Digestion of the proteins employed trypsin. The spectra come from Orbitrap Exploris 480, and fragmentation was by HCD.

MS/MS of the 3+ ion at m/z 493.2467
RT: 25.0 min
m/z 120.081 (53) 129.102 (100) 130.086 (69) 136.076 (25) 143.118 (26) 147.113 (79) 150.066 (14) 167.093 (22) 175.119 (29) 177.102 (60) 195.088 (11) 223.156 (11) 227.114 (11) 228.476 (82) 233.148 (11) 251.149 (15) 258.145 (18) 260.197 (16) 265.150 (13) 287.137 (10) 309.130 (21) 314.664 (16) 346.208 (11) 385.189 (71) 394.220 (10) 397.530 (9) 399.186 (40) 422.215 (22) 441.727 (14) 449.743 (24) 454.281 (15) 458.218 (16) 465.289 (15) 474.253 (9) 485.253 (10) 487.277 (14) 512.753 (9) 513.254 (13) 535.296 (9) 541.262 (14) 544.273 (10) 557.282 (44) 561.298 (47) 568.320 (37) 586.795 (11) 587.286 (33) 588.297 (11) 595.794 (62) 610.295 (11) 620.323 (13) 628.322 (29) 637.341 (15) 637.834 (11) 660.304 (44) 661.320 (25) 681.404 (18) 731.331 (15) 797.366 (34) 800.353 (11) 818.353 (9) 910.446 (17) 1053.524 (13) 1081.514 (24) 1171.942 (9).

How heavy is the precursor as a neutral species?
With 1.00728 as the proton mass, (m/z − 1.00728) × 3 = 1476.718 Da.

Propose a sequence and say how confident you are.
M[+15.9949]RPGVACSVSQAQK
Chance of being right: 98%

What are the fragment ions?
- y1-H2O, 129.102
- y1-NH3, 130.086
- y1, 147.113
- y2-NH3, 258.145
- b6^2, 314.664
- y3, 346.208
- b4-CH4SO, 394.220
- b4, 458.218
- y5-NH3, 544.273
- b5, 557.282
- y5, 561.298
- b6, 628.322
- b7, 731.331
- b8-H2O, 800.353

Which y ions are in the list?
y1, y3 and y5.

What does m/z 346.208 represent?
mz=346.208; ion=y3; description=the last 3 residues (AQK), charge 1+